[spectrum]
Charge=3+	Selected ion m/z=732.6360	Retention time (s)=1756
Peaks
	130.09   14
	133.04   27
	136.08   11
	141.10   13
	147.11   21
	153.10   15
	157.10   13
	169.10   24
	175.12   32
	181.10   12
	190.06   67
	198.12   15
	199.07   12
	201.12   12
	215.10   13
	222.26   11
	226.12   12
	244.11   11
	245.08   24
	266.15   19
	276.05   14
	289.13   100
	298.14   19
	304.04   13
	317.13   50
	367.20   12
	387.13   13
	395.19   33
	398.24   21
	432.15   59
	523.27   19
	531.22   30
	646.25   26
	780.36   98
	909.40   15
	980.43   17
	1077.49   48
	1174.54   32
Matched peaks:
m/z 133.04: C(cam) immonium
m/z 141.10: int PA-CO
m/z 169.10: int PA
m/z 175.12: y1
m/z 190.06: a1
m/z 215.10: int VD
m/z 245.08: int DE
m/z 266.15: int PPA
m/z 289.13: a2
m/z 298.14: int PAE
m/z 317.13: b2
m/z 387.13: int EPC[Carbamidomethyl]
m/z 395.19: int PPAE
m/z 432.15: b3
m/z 523.27: y5
m/z 531.22: b4
m/z 646.25: b5
m/z 780.36: y7
m/z 909.40: y8
m/z 980.43: y9
m/z 1077.49: y10
m/z 1174.54: y11
Peptide call: [Carbamidomethyl]-C[Carbamidomethyl]VDVDEC[Carbamidomethyl]SPPAEPC[Carbamidomethyl]GPGHR
Estimated confidence: leaning, 75%
Close rivals: none of these (doubtful, 25%)
Observed mass: 2194.886 Da

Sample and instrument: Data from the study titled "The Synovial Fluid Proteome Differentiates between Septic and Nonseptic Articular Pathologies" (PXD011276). Sample from Equus caballus. Digestion: trypsin. Measured on Q Exactive.